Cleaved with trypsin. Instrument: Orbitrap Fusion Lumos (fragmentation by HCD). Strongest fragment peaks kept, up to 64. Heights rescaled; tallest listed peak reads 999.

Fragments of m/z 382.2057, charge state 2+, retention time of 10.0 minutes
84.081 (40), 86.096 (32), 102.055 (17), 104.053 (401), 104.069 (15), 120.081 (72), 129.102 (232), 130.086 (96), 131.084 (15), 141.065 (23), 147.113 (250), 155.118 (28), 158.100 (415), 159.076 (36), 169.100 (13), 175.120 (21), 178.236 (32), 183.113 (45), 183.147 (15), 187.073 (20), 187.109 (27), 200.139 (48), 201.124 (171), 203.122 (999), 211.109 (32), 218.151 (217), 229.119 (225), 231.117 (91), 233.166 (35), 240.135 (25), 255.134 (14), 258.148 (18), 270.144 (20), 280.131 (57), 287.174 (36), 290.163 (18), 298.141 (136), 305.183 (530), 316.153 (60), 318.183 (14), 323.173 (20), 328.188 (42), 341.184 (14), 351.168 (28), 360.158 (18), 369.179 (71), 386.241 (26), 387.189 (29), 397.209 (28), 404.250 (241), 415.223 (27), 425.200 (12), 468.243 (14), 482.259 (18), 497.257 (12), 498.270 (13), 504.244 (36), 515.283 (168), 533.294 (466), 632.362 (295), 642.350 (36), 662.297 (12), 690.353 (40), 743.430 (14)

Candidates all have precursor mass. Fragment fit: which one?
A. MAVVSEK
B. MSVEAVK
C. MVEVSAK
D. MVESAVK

Result: C, MVEVSAK. b and y ions matched in the spectrum: 2 for A, 2 for B, 8 for C and 6 for D.

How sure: secure
Assignments: imm. K-NH3 (84.081); imm. E (102.055); imm. M (104.053); y1-H2O (129.102); y1-NH3 (130.086); internal SA-H2O (141.065); y1 (147.113); internal SA (159.076); internal VS (187.109); y2-H2O (200.139); y2-NH3 (201.124); a2 (203.122); internal VE-H2O (211.109); y2 (218.151); internal VE (229.119); b2 (231.117); y5-H2O 2+ (258.148); y3-H2O (287.174); internal EVS-H2O (298.141); y3 (305.183); internal EVS (316.153); internal VEV (328.188); b3 (360.158); y4-H2O (386.241); internal EVSA (387.189); y4 (404.250); y5-H2O (515.283); y5 (533.294); y6 (632.362)